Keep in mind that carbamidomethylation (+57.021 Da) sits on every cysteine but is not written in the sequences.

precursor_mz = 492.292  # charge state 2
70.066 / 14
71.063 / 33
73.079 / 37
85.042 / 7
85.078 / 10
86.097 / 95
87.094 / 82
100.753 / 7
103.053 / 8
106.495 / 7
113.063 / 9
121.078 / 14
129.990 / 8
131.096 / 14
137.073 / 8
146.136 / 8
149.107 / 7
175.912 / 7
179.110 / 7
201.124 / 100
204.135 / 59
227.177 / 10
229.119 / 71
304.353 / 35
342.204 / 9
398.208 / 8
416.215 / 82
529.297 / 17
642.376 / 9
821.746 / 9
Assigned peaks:
204.135 → y2
416.215 → y4
529.297 → y5
229.119 → b2
342.204 → b3
398.208 → y4-H2O
201.124 → a2
227.177 → int LL
70.066 → immonium P
86.097 → immonium L/I
Sequence: DLLLLPDGK
Conf.: high
PTMs: none | Cleavages seen: 5 of 8 | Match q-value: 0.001 | Order not shown by the fragments: D1-L2, P6-D7, G8-K9

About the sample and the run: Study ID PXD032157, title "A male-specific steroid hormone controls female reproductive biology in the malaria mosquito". This sample is of Anopheles gambiae str. PEST origin. Recorded for this sample: material: female atrium (lower reproductive tract); treatment: mated to unlabelled male; time: 24 hours post-mating; extract: pellet (insoluble fraction). Proteins were cut into peptides with trypsin. Peptides were fragmented with HCD and the spectra were recorded on Q Exactive HF.